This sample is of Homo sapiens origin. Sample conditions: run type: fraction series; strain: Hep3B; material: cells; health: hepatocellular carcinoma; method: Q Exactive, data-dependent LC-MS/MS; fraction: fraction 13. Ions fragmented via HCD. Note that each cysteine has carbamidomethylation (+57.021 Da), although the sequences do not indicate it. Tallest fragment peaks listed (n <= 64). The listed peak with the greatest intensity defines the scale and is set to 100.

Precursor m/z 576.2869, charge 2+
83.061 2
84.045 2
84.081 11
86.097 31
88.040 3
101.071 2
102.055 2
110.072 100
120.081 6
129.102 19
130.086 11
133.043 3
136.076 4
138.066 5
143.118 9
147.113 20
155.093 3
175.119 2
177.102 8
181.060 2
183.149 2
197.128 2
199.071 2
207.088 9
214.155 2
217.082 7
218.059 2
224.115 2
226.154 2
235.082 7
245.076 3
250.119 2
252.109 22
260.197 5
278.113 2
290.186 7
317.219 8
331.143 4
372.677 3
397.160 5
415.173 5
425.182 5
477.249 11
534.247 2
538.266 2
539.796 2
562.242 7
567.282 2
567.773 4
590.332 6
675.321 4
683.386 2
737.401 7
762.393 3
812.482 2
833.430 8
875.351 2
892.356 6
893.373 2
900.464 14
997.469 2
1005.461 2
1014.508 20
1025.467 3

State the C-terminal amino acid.
Lysine, i.e. K.

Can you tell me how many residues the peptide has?
Peptide length = 9 residues.

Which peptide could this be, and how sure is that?
- HNYFLCGLK (0.99)

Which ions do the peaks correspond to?
147.11 y(1), 260.20 y(2), 317.22 y(3), 477.25 y(4), 590.33 y(5), 737.40 y(6), 900.46 y(7), 1014.51 y(8), 252.11 b(2), 415.17 b(3), 562.24 b(4), 675.32 b(5), 1005.46 b(8), 129.10 y(1)-H2O, 130.09 y(1)-NH3, 235.08 b(2)-NH3, 397.16 b(3)-H2O, 875.35 b(7)-NH3, 224.12 a(2), 534.25 a(4), 567.28 parent-H2O(2+), 567.77 parent-NH3(2+), 218.06 CG internal, 250.12 NY-CO internal, 278.11 NY internal, 331.14 LCG internal, 425.18 NYF internal, 538.27 NYFL internal, 84.08 immonium K-NH3, 86.10 immonium L/I, 110.07 immonium H, 120.08 immonium F, 133.04 immonium C(cam), 136.08 immonium Y

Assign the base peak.
Identity of m/z 110.072: immonium H - the immonium ion of histidine.